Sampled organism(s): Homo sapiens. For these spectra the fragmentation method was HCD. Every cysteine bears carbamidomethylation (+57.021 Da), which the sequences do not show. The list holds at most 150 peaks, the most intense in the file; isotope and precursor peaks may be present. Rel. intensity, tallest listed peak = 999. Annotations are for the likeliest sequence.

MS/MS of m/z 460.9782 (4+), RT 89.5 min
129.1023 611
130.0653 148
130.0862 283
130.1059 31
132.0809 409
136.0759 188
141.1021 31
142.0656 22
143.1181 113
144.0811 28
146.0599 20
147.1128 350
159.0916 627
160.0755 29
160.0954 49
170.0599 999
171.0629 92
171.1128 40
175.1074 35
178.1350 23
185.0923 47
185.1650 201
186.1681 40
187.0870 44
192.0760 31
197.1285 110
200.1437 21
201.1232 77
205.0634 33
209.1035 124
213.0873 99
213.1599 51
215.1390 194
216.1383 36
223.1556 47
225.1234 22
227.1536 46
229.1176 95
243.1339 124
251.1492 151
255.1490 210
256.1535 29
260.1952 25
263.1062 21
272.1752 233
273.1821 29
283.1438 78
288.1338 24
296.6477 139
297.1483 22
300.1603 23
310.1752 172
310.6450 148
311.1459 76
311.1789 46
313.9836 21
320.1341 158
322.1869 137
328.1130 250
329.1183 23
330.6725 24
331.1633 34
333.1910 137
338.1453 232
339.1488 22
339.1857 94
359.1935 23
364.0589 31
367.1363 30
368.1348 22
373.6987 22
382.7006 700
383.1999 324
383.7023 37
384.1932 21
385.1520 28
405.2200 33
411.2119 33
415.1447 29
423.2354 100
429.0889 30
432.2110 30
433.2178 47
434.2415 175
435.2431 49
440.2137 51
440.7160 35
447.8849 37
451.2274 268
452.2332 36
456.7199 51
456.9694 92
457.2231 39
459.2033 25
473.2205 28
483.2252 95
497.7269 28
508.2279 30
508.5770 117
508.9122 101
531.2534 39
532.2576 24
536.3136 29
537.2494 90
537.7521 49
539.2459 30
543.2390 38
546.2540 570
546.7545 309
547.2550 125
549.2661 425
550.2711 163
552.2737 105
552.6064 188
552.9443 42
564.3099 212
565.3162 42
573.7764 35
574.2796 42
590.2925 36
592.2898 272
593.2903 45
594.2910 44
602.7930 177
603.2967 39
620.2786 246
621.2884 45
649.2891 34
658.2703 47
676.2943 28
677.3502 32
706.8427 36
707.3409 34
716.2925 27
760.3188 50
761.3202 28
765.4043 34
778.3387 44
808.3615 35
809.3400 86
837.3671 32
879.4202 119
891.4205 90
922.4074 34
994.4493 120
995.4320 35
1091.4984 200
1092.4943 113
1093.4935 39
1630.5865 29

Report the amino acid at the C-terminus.
K, lysine.

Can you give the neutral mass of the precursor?
1839.884 Da, calculated as (m/z − 1.00728) × 4.

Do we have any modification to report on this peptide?
None to report.

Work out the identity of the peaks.
147.1128 [y1]; 333.1910 [y2]; 434.2415 [y3]; 549.2661 [y4]; 339.1857 [y5^2+]; 382.7006 [y6^2+]; 879.4202 [y7]; 440.2137 [y7^2+]; 994.4493 [y8]; 497.7269 [y8^2+]; 1091.4984 [y9]; 546.2540 [y9^2+]; 602.7930 [y10^2+]; 447.8849 [y11^3+]; 706.8427 [y12^2+]; 552.2737 [y14^3+]; 129.1023 [y1-H2O]; 130.0862 [y1-NH3]; 531.2534 [y4-H2O]; 330.6725 [y5-NH3^2+]; 373.6987 [y6-H2O^2+]; 537.2494 [y9-H2O^2+]; 272.1752 [a2]; 456.7199 [parent-NH3^4+]; 320.1341 [internal-EAH-H2O]; 322.1869 [internal-AHL]; 328.1130 [internal-PDD]; 331.1633 [internal-DSK]; 338.1453 [internal-EAH]; 415.1447 [internal-PDDS]; 432.2110 [internal-SKDT]; 451.2274 [internal-IEAH]; 543.2390 [internal-PDDSK]; 658.2703 [internal-PDDSKD]; 159.0916 [imm. W]; 130.1059 [y1-H2O isotope]; 160.0954 [imm. W isotope]; 329.1183 [internal-PDD isotope]; 339.1488 [internal-EAH isotope]; 383.1999 [y6^2+ isotope]; 383.7023 [y6^2+ 2nd isotope]; 435.2431 [y3 isotope]; 440.7160 [y7^2+ isotope]; 452.2332 [internal-IEAH isotope]; 456.9694 [parent-NH3^4+ isotope]; 457.2231 [parent-NH3^4+ 2nd isotope]; 532.2576 [y4-H2O isotope]; 537.7521 [y9-H2O^2+ isotope]; 546.7545 [y9^2+ isotope]; 547.2550 [y9^2+ 2nd isotope]; 550.2711 [y4 isotope]; 552.6064 [y14^3+ isotope]; 552.9443 [y14^3+ 2nd isotope]; 603.2967 [y10^2+ isotope]; 707.3409 [y12^2+ isotope]; 1092.4943 [y9 isotope]; 1093.4935 [y9 2nd isotope]

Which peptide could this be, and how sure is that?
WIEAHLPDDSKDTWK
Estimated probability: 0.99

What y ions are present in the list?
y1, y2, y3, y4, y5, y6, y7, y8, y9, y10, y11, y12 and y14.

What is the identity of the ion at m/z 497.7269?
m/z 497.7269 corresponds to y8^2+, i.e. the last 8 residues (DDSKDTWK), charge 2+.

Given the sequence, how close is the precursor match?
We calculate m/z 460.9771, so the error is +2.5 ppm.

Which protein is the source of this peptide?
Ubiquitin carboxyl-terminal hydrolase 8 (USP8, P40818), residues 234 to 248.